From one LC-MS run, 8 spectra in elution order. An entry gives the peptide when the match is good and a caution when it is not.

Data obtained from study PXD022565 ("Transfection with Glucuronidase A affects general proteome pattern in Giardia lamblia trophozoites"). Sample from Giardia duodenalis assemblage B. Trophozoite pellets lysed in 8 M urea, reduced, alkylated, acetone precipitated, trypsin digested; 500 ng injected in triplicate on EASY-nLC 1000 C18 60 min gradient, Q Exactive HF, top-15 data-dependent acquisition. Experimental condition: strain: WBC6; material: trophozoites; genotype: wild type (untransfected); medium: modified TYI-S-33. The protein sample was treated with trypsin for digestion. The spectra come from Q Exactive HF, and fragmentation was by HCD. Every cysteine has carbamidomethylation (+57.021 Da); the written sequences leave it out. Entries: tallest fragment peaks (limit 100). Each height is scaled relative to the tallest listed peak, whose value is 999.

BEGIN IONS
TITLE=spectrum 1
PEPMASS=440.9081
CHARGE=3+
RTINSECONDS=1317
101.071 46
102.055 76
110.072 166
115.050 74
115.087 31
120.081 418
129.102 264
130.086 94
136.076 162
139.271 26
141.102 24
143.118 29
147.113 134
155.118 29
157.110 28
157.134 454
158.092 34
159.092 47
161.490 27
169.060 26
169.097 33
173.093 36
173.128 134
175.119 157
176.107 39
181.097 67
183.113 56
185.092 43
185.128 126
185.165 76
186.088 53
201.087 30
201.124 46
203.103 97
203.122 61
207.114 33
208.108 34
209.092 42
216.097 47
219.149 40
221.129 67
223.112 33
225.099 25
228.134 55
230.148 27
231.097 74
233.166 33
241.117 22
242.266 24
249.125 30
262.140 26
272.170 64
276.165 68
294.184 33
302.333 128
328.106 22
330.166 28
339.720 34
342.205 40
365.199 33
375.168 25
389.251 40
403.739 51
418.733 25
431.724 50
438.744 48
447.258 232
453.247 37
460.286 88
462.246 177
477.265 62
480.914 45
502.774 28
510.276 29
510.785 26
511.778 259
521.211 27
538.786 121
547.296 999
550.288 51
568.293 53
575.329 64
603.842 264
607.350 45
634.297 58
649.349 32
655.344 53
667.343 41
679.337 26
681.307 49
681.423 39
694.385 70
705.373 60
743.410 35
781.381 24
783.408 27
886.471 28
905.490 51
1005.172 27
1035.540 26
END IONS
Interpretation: ALTESLEVSKDK at M+1 (0.75)
Observed mass: 1319.702 Da (M+1 peak)
Fragment matches: {"157.13": "a2", "129.10": "y1-H2O", "147.11": "y1", "185.13": "b2", "130.09": "y1-NH3", "102.06": "immonium E", "477.27": "y4", "705.37": "y6", "568.29": "y10 2+", "905.49": "y8", "453.25": "y8 2+", "262.14": "y2"}

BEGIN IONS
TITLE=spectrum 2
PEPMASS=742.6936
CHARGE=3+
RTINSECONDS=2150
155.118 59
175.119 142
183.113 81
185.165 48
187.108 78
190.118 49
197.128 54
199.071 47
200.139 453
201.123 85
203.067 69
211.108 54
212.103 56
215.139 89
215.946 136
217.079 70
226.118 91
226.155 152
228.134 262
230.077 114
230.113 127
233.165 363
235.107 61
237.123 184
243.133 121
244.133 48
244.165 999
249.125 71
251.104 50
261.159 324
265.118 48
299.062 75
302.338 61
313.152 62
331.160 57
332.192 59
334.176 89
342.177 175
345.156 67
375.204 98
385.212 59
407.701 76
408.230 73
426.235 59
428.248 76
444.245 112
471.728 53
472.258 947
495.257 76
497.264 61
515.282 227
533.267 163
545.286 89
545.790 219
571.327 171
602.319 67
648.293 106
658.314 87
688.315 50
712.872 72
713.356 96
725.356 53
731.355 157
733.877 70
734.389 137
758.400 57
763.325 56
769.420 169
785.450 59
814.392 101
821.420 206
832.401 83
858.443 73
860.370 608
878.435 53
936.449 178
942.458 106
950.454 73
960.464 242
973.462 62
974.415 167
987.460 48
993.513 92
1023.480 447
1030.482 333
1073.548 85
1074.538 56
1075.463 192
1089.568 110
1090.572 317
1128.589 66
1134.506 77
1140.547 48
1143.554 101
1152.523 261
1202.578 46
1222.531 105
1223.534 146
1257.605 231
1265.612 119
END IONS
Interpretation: SDKLASETQLESDSYVPMPK at M+1 (0.99)
Molecular formula: C95H153N23O36S | Theoretical neutral mass: 2224.0569 Da | Intensity explained: 39% | Protein: RuvB-like helicase (QR46_0436, A0A132NZS4) | Position in protein: 207-226 | Observed mass: 2225.059 Da (M+1 peak)
Fragment matches: {"244.17": "y2", "472.26": "y4", "1023.48": "y9", "1152.52": "y10", "960.46": "b9", "515.28": "b5", "821.42": "y7", "936.45": "y8", "571.33": "y5", "731.36": "b7", "226.16": "y2-H2O", "734.39": "y6", "1265.61": "y11", "444.25": "b4", "942.46": "b9-H2O", "814.39": "b8-H2O", "375.20": "y3", "1073.55": "b10", "832.40": "b8", "1134.51": "y10-H2O", "407.70": "b8-H2O 2+", "428.25": "internal DKLA", "203.07": "b2", "602.32": "b6", "313.15": "b3-H2O", "426.24": "b4-H2O", "331.16": "b3", "471.73": "b9-H2O 2+", "1202.58": "b11"}

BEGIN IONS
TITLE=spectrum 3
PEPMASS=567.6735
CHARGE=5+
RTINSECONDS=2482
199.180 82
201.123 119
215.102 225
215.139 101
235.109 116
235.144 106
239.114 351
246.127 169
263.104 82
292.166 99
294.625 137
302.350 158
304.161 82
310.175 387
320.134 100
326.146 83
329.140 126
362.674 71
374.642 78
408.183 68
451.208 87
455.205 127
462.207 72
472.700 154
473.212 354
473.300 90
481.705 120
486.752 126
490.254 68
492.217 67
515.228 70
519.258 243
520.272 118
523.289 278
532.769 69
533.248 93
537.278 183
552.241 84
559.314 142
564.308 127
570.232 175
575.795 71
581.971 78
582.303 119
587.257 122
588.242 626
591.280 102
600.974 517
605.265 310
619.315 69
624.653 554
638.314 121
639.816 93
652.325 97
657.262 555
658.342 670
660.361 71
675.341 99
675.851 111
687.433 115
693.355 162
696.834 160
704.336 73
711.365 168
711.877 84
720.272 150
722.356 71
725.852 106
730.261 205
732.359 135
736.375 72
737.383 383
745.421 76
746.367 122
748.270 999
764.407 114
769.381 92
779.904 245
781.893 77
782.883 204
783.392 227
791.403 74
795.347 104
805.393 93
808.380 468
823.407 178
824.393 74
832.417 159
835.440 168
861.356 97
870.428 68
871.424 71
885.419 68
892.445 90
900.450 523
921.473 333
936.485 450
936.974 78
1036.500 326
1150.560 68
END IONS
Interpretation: HTSFDCITAGGQHASILHYVDNVYK at M+1 (0.99)
Molecular formula: C125H185N35O39S | Theoretical neutral mass: 2832.3290 Da | Intensity explained: 54% | Protein: Xaa-Pro dipeptidase (QR46_0321, A0A132NZV2) | Position in protein: 199-223 | Observed mass: 2833.331 Da (M+1 peak)
Fragment matches: {"748.27": "b6", "658.34": "y18 3+", "588.24": "b5", "624.65": "y17 3+", "900.45": "y7", "600.97": "y16 3+", "936.49": "y17 2+", "310.18": "y2", "737.38": "y6", "473.21": "b4", "239.11": "b2", "523.29": "y4", "779.90": "y13 2+", "519.26": "y8 2+", "215.10": "internal VD", "730.26": "b6-H2O", "570.23": "b5-H2O", "711.37": "y12 2+", "472.70": "b8-H2O 2+", "294.63": "b5 2+", "455.21": "b4-H2O", "638.31": "y5", "481.71": "b8 2+", "582.30": "y15 3+ iso1", "201.12": "internal SI", "520.27": "y13 3+", "235.11": "internal SF", "675.85": "y11 2+", "215.14": "internal IT", "292.17": "y2-H2O", "861.36": "b7", "892.45": "y16-NH3 2+", "326.15": "b3", "263.10": "internal FD", "374.64": "b6 2+", "581.97": "y15 3+", "575.80": "y9 2+", "515.23": "internal HYVD"}

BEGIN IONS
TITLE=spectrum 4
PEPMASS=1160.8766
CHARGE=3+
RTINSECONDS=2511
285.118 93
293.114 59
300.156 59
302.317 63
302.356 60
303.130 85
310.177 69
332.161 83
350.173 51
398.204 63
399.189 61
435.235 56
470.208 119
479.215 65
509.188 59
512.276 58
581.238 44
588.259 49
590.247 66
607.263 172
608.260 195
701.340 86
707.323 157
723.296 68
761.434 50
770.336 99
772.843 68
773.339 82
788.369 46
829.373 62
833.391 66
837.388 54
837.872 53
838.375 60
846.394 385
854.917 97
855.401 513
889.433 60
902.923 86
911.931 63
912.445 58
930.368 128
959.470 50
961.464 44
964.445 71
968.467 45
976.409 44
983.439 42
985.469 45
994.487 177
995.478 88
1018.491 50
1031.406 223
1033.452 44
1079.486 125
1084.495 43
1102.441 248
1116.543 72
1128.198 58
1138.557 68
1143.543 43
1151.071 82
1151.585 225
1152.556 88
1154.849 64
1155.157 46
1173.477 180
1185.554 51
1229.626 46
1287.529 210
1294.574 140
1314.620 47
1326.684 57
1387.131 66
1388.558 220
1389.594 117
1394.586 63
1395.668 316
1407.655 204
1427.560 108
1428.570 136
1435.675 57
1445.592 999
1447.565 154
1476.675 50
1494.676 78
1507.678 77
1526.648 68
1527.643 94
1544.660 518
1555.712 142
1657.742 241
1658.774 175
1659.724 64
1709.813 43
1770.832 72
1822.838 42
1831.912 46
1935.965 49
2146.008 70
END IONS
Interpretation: VSYEEVKEDSQLSNTLLVGTNAATCYHCYK at M+1 (0.99)
Molecular formula: C149H231N39O53S2 | Theoretical neutral mass: 3478.6021 Da | Intensity explained: 66% | Observed mass: 3479.608 Da (M+1 peak)
Fragment matches: {"1445.59": "y12", "1544.66": "y13", "855.40": "b15 2+", "846.39": "b15-H2O 2+", "1102.44": "y8", "1657.74": "y14", "1031.41": "y7", "1388.56": "y11", "1287.53": "y10", "1407.66": "b12", "608.26": "b5", "1173.48": "y9", "1658.77": "b29-NH3 2+", "607.26": "y4", "707.32": "b6", "1294.57": "b11", "1428.57": "y12-NH3", "930.37": "y6", "1079.49": "b9", "470.21": "y3", "1427.56": "y12-H2O", "770.34": "y5", "1527.64": "y13-NH3", "285.12": "internal SNT-H2O", "902.92": "b16-H2O 2+", "303.13": "internal SNT", "332.16": "b3-H2O", "773.34": "y13 2+ iso1", "1494.68": "b13", "1770.83": "y15", "964.45": "b8", "310.18": "y2", "772.84": "y13 2+", "723.30": "y12 2+", "1526.65": "y13-H2O", "590.25": "b5-H2O", "1387.13": "y24 2+", "479.22": "b4", "1154.85": "p-NH3 3+", "911.93": "b16 2+", "829.37": "y14 2+", "293.11": "internal YE", "509.19": "internal SYEE", "350.17": "b3", "959.47": "b17-H2O 2+", "1476.68": "b13-H2O", "1935.97": "b17", "968.47": "b17 2+", "1709.81": "b15", "1822.84": "b16"}

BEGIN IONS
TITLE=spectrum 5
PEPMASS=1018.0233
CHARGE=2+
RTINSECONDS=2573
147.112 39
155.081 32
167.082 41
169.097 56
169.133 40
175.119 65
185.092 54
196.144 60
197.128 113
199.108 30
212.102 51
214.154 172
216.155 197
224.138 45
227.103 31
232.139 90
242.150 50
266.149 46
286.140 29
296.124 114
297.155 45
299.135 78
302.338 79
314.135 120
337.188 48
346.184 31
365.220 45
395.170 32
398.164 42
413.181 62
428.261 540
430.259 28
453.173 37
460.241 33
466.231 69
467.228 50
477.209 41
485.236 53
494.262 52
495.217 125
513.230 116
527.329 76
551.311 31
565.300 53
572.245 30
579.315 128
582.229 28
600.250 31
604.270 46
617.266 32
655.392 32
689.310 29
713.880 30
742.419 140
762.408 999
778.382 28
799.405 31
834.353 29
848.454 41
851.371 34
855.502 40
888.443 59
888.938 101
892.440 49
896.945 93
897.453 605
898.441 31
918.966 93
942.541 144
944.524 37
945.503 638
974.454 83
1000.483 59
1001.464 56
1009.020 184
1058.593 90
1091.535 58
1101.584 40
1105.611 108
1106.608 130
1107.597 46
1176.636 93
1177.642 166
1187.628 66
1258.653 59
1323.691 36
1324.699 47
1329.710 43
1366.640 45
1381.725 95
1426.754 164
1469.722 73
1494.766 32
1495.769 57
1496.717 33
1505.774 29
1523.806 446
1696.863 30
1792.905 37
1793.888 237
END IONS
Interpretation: QLPGGSN[Deamidated]GFAYSISQVPVGR (0.75); or QLPGGSNGFAYSISQVPVGR at M+1 (0.15)
The extra dalton could be deamidation or an isotope peak.
Protein: Cilia- and flagella-associated protein 52 (QR46_1746, A0A132NVZ5) | Position in protein: 566-585 | Observed mass: 2034.032 Da
Fragment matches under the best match: {"897.45": "y18 2+", "428.26": "y4", "1793.89": "y18", "1009.02": "p-H2O 2+", "214.15": "a2", "942.54": "y9", "742.42": "y7", "1106.61": "y10 iso1", "1105.61": "y10", "888.94": "y18-NH3 2+", "1176.64": "y11", "232.14": "y2", "299.14": "internal PGGS", "527.33": "y5", "175.12": "y1", "888.44": "y18-H2O 2+", "1495.77": "y14", "212.10": "internal PGG", "242.15": "b2", "1324.70": "y12 iso1", "224.14": "b2-H2O", "855.50": "y8", "1323.69": "y12", "655.39": "y6", "1696.86": "y17"}

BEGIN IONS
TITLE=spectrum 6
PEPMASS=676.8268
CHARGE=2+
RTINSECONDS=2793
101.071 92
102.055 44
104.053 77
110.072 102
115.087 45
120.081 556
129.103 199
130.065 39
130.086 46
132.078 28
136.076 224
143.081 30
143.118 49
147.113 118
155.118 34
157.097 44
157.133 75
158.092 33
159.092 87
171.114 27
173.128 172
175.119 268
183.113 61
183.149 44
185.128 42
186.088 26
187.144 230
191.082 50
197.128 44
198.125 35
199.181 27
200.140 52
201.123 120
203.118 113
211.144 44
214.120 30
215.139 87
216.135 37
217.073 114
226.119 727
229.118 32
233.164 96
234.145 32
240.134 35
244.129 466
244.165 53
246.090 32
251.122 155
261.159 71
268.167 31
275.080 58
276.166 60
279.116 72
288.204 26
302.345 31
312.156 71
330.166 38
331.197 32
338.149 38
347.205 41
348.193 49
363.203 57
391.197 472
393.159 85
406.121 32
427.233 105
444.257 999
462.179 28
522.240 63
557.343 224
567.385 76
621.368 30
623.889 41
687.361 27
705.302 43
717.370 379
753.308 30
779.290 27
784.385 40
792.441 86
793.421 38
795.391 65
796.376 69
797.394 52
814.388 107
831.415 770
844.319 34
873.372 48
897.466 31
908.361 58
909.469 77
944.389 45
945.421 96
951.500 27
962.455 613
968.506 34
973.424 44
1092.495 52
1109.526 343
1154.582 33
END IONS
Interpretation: [Carbamyl]-SIFMNCLPATR (0.90)
Molecular formula: C57H93N17O17S2 | Theoretical neutral mass: 1351.6377 Da | Intensity explained: 64% | Observed mass: 1351.639 Da
Fragment matches: {"444.26": "y4", "831.42": "y7", "226.12": "b2-H2O", "962.46": "y8", "120.08": "immonium F", "391.20": "b3", "244.13": "b2", "717.37": "y6", "1109.53": "y9", "175.12": "y1", "557.34": "y5", "251.12": "internal FM-CO", "814.39": "y7-NH3", "427.23": "y4-NH3", "233.16": "internal IF-CO", "945.42": "y8-NH3", "393.16": "internal FMN", "104.05": "immonium M", "279.12": "internal FM", "261.16": "internal IF", "522.24": "b4", "276.17": "y2", "275.08": "internal NC", "363.20": "a3", "1092.50": "y9-NH3", "183.15": "internal LP-CO", "211.14": "internal LP", "347.21": "y3", "216.14": "a2", "158.09": "y1-NH3", "406.12": "internal MNC", "246.09": "internal MN", "779.29": "b6-NH3"}

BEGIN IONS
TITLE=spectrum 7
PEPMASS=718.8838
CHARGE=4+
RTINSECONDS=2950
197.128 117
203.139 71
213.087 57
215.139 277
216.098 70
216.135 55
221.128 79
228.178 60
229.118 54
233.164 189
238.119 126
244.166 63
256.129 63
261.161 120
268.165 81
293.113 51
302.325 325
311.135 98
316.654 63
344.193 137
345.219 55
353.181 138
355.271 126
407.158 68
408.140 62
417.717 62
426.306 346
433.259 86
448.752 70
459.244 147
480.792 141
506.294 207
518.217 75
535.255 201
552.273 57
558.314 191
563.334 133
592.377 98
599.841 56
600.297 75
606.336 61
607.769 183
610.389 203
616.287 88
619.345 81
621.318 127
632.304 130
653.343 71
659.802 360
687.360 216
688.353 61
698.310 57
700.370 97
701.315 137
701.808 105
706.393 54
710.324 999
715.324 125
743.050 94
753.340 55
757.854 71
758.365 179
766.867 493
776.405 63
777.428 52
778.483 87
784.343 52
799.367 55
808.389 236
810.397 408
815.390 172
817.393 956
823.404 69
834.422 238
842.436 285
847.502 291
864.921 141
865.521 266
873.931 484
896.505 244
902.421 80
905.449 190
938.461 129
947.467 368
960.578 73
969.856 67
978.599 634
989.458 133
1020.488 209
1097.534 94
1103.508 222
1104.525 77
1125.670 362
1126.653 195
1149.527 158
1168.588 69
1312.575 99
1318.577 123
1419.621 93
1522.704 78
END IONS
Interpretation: KLLAPSPASLFLTLTSQNSSGHDGSSKK at M+1 (0.99)
Molecular formula: C125H207N35O42 | Theoretical neutral mass: 2870.5138 Da | Intensity explained: 63% | Observed mass: 2871.506 Da (M+1 peak)
Fragment matches: {"710.32": "y14 2+", "817.39": "y16 2+", "978.60": "b10", "766.87": "y15 2+", "873.93": "y17 2+", "947.47": "y18 2+", "1125.67": "b11", "659.80": "y13 2+", "426.31": "b4", "847.50": "b9-H2O", "215.14": "internal LT", "865.52": "b9", "808.39": "y16-H2O 2+", "1103.51": "y11", "506.29": "y5", "610.39": "b6", "233.16": "internal LF-CO", "607.77": "y12-NH3 2+", "758.37": "y7", "815.39": "y8", "480.79": "b10-H2O 2+", "864.92": "y17-H2O 2+", "353.18": "internal APSP", "701.32": "y14-H2O 2+", "989.46": "y10", "563.33": "b11 2+", "938.46": "y18-H2O 2+", "621.32": "y6", "355.27": "b3", "238.12": "internal APS-H2O", "1318.58": "y13", "261.16": "internal LF", "197.13": "internal LT-H2O", "701.81": "y14-NH3 2+", "592.38": "b6-H2O", "1419.62": "y14", "616.29": "y12 2+", "778.48": "b8", "433.26": "b9 2+", "902.42": "y9", "960.58": "b10-H2O", "757.85": "y15-H2O 2+", "216.10": "internal SQ", "256.13": "internal APS", "345.22": "y3-NH3", "216.14": "y4-H2O 2+"}

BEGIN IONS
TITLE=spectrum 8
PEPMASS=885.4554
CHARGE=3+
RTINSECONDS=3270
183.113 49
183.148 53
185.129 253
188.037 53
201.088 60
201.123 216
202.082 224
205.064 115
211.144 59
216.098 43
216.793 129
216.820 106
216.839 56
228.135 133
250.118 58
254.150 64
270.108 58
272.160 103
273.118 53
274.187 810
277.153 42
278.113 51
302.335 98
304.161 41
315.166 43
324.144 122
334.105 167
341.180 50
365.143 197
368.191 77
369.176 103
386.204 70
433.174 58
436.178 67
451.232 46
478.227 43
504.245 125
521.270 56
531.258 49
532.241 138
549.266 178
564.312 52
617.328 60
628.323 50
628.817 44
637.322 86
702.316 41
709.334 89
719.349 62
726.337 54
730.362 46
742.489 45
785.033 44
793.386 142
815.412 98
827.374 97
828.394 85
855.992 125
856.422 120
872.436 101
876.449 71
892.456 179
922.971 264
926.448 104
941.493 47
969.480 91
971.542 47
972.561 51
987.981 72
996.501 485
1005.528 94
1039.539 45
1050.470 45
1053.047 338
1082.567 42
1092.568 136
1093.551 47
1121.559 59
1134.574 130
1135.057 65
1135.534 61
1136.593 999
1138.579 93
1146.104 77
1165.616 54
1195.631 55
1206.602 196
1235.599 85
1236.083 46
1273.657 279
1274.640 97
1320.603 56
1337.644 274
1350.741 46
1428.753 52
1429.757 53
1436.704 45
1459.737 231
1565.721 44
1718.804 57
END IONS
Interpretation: ALSNYLFTNGIWHPIVTSSYDVR at M+1 (0.99)
Molecular formula: C123H181N31O35 | Theoretical neutral mass: 2652.3336 Da | Intensity explained: 61% | Observed mass: 2653.344 Da (M+1 peak)
Fragment matches: {"1136.59": "y10", "274.19": "y2", "996.50": "y17 2+", "1053.05": "y18 2+", "1273.66": "y11", "922.97": "y16 2+", "185.13": "b2", "1459.74": "y12", "202.08": "internal SN", "201.12": "internal LS", "365.14": "internal SNY", "892.46": "b8-H2O", "549.27": "b5", "532.24": "b5-NH3", "1134.57": "y19 2+", "324.14": "internal WH", "926.45": "y8", "272.16": "b3", "369.18": "b4-NH3", "872.44": "y15 2+", "815.41": "y14 2+", "827.37": "y7", "637.32": "y11 2+", "368.19": "b4-H2O", "987.98": "y17-NH3 2+", "386.20": "b4", "254.15": "b3-H2O", "211.14": "internal PI", "250.12": "internal NY-CO", "521.27": "a5", "726.34": "y6", "273.12": "internal TNG", "183.15": "internal PI-CO", "278.11": "internal NY", "628.32": "y11-H2O 2+", "531.26": "b5-H2O", "183.11": "internal LS-H2O", "730.36": "y12 2+", "1039.54": "y9", "628.82": "y11-NH3 2+", "216.10": "internal TN", "315.17": "internal LSN", "478.23": "internal LSNY", "277.15": "internal YL"}